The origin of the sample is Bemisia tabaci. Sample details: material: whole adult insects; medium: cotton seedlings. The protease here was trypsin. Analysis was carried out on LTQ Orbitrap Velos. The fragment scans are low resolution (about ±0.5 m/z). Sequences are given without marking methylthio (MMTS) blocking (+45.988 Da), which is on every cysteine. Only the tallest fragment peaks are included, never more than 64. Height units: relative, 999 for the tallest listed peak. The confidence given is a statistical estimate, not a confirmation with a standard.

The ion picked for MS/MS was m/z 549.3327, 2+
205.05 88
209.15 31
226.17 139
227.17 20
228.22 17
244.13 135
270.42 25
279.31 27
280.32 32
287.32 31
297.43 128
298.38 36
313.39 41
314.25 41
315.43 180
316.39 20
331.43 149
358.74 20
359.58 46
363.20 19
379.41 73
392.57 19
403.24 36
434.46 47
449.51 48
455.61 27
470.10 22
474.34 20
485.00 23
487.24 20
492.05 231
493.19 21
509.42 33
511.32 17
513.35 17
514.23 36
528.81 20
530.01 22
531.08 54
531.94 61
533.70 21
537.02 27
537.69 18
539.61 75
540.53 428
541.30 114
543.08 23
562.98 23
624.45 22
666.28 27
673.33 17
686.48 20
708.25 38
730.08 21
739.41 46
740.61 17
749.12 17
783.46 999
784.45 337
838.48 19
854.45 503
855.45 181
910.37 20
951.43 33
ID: DKAPVIDVIK (99%)
Modifications: none
Elemental formula: C50H88N12O15
Calculated mass: 1096.6492 Da
Mass error: +1.5 ppm
Cleavages seen: 9 of 9
Observed mass: 1096.651 Da
Order not shown by the fragments: none
Peak annotations:
783.46,y7
854.45,y8
540.53,parent-H2O++
784.45,y7 13C
492.05,y9++
855.45,y8 13C
315.43,b3
226.17,b2-H2O
244.13,b2
739.41,b7
951.43,b9
287.32,a3
624.45,b6
474.34,y4
686.48,y6
838.48,b8
511.32,b5
740.61,b7 13C